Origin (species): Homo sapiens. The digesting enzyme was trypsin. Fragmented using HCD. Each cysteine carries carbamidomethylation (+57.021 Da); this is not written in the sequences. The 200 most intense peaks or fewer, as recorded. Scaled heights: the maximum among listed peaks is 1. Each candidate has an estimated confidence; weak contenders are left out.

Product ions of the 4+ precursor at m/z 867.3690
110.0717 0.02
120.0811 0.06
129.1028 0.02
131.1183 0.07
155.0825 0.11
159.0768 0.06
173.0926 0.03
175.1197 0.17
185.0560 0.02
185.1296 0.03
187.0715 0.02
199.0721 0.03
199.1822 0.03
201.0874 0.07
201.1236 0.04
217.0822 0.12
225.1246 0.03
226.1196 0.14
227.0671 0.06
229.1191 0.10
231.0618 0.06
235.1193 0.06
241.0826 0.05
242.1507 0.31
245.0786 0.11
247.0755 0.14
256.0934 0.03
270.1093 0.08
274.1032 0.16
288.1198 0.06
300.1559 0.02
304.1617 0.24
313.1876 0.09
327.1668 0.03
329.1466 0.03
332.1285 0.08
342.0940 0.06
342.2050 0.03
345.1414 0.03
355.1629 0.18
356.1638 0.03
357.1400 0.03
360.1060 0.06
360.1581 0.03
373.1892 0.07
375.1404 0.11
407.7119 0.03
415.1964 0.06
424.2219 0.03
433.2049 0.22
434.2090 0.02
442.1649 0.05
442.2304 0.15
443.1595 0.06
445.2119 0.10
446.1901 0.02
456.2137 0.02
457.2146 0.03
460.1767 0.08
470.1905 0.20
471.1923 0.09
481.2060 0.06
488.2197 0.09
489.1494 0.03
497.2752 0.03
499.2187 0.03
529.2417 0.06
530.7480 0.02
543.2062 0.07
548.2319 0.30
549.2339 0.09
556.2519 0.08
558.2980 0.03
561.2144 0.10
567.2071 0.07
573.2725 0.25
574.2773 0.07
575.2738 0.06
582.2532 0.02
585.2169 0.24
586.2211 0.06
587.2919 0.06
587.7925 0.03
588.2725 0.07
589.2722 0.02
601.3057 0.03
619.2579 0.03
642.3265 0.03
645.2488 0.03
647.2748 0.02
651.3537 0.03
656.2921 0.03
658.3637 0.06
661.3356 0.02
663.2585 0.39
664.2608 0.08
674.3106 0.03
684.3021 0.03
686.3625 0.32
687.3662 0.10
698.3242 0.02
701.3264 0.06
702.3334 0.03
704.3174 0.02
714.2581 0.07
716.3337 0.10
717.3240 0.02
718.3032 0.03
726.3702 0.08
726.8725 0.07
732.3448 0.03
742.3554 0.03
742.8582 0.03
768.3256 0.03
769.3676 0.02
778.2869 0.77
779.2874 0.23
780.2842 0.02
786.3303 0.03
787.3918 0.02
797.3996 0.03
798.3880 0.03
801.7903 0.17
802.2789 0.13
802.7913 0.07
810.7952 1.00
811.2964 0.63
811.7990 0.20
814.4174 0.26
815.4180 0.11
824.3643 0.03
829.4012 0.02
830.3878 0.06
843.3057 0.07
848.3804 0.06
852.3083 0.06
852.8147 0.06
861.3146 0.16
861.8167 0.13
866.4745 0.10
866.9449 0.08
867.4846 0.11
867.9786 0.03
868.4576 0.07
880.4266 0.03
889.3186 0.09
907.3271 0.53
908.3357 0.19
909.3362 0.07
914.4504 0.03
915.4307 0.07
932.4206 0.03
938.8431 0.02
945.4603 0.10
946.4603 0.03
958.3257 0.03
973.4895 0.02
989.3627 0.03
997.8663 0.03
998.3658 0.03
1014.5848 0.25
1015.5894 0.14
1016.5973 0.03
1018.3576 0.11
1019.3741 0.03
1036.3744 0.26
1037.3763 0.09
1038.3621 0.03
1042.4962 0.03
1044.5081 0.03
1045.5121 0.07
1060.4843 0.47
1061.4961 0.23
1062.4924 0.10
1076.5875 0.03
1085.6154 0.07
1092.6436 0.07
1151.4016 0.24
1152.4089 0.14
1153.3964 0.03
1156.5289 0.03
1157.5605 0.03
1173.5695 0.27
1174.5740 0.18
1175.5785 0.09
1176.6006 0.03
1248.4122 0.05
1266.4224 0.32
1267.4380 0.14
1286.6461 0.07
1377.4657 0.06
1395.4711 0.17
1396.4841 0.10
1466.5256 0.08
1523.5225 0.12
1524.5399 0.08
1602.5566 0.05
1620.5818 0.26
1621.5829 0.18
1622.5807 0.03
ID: LQAEMLQMDLIDATGDTPGAEDDEEDDDEER (prob. 99%)
Molecular formula: C138H216N36O64S2
Calculated monoisotopic mass: 3465.4195 Da
Share of listed intensity explained: 76%
From protein: C-Jun-amino-terminal kinase-interacting protein 1 (MAPK8IP1, Q9UQF2)
Position in protein: 87-117
Precursor neutral mass: 3465.447 Da
Marked peaks:
int. PG	155.08
int. TG	159.08
int. AT	173.09
y1+	175.12
int. DA	187.07
int. DT-H2O	199.07
int. AE	201.09
int. DL-CO	201.12
int. DT	217.08
b2-NH3+	225.12
int. PGA	226.12
int. ED-H2O	227.07
int. DL	229.12
int. DD	231.06
b2+	242.15
int. ED	245.08
int. MD	247.08
int. TGD-H2O	256.09
int. DAT-H2O	270.11
int. TGD	274.10
int. DAT	288.12
int. IDA	300.16
y2+	304.16
b3+	313.19
int. TPGA	327.17
int. QAE	329.15
y5++	332.13
int. EDD-H2O	342.09
int. DLI	342.21
int. DATG	345.14
int. PGAE	355.16
int. PGAE isotope	356.16
int. EDD	360.11
int. MDL	360.16
int. MLQ	373.19
y3-H2O+	415.20
b4-H2O+	424.22
y3+	433.20
y3+ isotope	434.21
b4+	442.23
int. AEML	445.21
int. PGAED	470.19
int. PGAED isotope	471.19
int. LQMD	488.22
int. EDDE	489.15
y4+	548.23
y4+ isotope	549.23
b5-NH3+	556.25
b5+	573.27
b5+ isotope	574.28
int. PGAEDD	585.22
int. PGAEDD isotope	586.22
y5-H2O+	645.25
a6+	658.36
y5+	663.26
y5+ isotope	664.26
b6+	686.36
b6+ isotope	687.37
y6+	778.29
y6+ isotope	779.29
y6+ 2nd isotope	780.28
y14-H2O++	801.79
y14-NH3++	802.28
y14++	810.80
y14++ isotope	811.30
y14++ 2nd isotope	811.80
b7+	814.42
b7+ isotope	815.42
y15-H2O++	852.31
y15-H2O++ isotope	852.81
y15++	861.31
y15++ isotope	861.82
y7-H2O+	889.32
y7+	907.33
y7+ isotope	908.34
y7+ 2nd isotope	909.34
b8+	945.46
b8+ isotope	946.46
y18-NH3++	989.36
y18++	997.87
y18++ isotope	998.37
y8-H2O+	1018.36
y8+	1036.37
y8+ isotope	1037.38
b9+	1060.48
b9+ isotope	1061.50
b9+ 2nd isotope	1062.49
y9+	1151.40
y9+ isotope	1152.41
b10-NH3+	1156.53
b10+	1173.57
b10+ isotope	1174.57
b10+ 2nd isotope	1175.58
y10-H2O+	1248.41
y10+	1266.42
b11+	1286.65
y11-H2O+	1377.47
y11+	1395.47
y11+ isotope	1396.48
y13+	1523.52
y14-H2O+	1602.56
y14+	1620.58
y14+ isotope	1621.58
y14+ 2nd isotope	1622.58